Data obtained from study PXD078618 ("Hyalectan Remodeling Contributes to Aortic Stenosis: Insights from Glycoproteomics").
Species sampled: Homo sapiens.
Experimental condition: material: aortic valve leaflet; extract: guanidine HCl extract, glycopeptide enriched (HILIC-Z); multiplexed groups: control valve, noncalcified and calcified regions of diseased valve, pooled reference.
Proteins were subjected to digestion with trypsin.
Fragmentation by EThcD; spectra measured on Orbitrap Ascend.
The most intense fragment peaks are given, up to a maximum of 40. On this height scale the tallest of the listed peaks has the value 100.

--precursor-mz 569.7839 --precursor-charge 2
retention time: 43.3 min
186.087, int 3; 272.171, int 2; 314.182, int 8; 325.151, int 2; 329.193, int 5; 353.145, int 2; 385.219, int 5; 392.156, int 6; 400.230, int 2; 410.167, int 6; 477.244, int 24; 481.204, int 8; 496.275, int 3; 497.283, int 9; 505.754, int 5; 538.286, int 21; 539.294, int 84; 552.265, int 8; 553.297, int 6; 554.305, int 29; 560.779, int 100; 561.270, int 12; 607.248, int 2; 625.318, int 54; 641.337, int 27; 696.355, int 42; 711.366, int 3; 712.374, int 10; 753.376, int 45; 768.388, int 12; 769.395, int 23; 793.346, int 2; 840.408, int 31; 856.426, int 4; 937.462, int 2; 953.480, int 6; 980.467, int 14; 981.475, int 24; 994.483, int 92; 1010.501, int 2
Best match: (tmtpro)-MDGAMGPR
Estimated probability: 0.85
Modifications: a TMTpro tag on the N-terminus | Elemental formula: C40[13C]7H80N12[15N]2O14S2 | Error: -5.5 ppm | Explained intensity: 35% | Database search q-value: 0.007 | Protein's organism: Homo sapiens | Measured neutral mass: 1137.553 Da
Fragment matches: 272.171 (y2), 329.193 (y3), 625.318 (c3), 696.355 (c4), 981.475 (c7), 314.182 (z3+H), 980.467 (c7-H), 560.779 (parent-H2O 2+), 561.270 (parent-NH3 2+)